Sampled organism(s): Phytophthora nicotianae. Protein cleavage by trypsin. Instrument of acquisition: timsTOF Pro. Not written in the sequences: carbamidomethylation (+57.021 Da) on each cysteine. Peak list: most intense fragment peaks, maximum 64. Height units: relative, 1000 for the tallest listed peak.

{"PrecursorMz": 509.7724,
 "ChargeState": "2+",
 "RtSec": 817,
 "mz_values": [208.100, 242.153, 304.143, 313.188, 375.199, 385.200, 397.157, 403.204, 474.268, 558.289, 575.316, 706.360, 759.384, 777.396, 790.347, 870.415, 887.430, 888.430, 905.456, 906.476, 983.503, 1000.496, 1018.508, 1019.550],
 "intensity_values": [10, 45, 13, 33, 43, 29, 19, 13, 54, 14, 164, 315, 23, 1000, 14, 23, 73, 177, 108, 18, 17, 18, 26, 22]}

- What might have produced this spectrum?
  LQAMTVAER (near certain)

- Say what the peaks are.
  * 777.396 = y7
* 706.360 = y6
* 888.430 = y8-NH3
* 575.316 = y5
* 905.456 = y8
* 474.268 = y4
* 242.153 = b2
* 375.199 = y3
* 313.188 = b3
* 759.384 = y7-H2O
* 558.289 = y5-NH3
* 403.204 = internal-AMTV

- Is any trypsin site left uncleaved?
  None present.

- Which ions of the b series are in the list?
  b2 and b3.

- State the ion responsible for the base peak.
  Peak m/z 777.396 -> y7: the last 7 residues (AMTVAER), charge 1+.